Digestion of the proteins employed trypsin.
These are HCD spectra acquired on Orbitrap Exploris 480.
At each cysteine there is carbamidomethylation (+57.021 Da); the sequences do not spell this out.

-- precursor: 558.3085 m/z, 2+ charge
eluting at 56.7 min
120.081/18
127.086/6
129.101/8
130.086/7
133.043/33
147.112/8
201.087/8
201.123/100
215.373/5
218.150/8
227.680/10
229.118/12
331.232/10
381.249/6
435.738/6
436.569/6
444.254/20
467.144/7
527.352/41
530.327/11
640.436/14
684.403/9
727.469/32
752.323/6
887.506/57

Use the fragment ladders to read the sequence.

Charge 2+ and m/z 558.3085 put the neutral mass of the precursor at 1114.602 Da.

With water plus a proton (19.018) as the starting point, the y ladder from the C-terminus reads:
y1 147.112: +128.094 = K
y2 218.150: +71.038 = A
y3 331.232: +113.082 = L/I
y5 527.352: +196.120 = a gap that fits P + V (order open)
y6 640.436: +113.084 = L/I
y7 727.469: +87.033 = S
y8 887.506: +160.037 = C(+57.02)
Between the last y ion and the whole peptide (MH+): 228.10 = a gap that fits D + L/I, or E + V, or M + P, or N + N (order open)

These steps get as far as [228.10 Da]CSL[196.120 Da]LAK, leaving the gaps open. I and L are not distinguished.

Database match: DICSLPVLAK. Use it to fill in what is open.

228.10: DI, 228.111 by calculation
196.120: PV, 196.121 by calculation
The whole peptide comes to 1114.606 Da, against 1114.602 measured.

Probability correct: 0.99
What each peak is: 129.101 y1-H2O; 130.086 y1-NH3; 133.043 imm(C(cam)); 147.112 y1; 201.123 a2; 218.150 y2; 229.118 b2; 331.232 y3; 381.249 internal PVLA; 435.738 y8-NH3(2+); 444.254 y8(2+); 527.352 y5; 640.436 y6; 727.469 y7; 887.506 y8